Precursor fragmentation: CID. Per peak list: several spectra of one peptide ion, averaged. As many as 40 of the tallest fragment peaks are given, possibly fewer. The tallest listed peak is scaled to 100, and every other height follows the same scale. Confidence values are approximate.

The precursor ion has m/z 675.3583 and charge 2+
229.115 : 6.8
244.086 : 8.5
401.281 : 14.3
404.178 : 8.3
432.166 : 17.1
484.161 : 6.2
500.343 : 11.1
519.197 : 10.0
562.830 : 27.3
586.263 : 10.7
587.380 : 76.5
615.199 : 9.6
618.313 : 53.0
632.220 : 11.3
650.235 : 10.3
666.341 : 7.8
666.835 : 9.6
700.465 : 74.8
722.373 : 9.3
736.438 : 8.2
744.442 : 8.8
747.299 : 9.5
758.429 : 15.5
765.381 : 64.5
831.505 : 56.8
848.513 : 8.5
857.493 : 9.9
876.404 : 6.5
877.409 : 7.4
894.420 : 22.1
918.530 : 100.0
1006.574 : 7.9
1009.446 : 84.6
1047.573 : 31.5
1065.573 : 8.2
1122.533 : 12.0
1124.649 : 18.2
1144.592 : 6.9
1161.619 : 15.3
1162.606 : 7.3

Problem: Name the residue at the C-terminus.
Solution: R (arginine).

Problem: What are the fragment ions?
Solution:
- 401.281: y(3) +LLR
- 500.343: y(4) +V
- 587.380: y(5) +S
- 700.465: y(6) +I
- 831.505: y(7) +M
- 918.530: y(8) +S
- 1047.573: y(9) +E
- 1161.619: y(10) +N
- 432.166: b(4)
- 519.197: b(5) +S
- 650.235: b(6) +M
- 1144.592: y(10)-NH3
- 632.220: b(6)-H2O
- 404.178: a(4)
- 666.341: precursor-H2O++
- 666.835: precursor-NH3++
- 244.086: NE internal
- 1162.606: y(10) isotope

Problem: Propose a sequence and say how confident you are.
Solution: TSNESMISVLLR
Confidence in the match: 0.99

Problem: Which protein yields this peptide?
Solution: Zealexin A1 synthase (CYP71Z18, B4FVP3), residues 264 to 275.

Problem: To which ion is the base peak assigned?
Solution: It is y(8) at m/z 918.530: the last 8 residues (SMISVLLR), charge 1+.

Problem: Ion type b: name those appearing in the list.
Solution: b4, b5 and b6.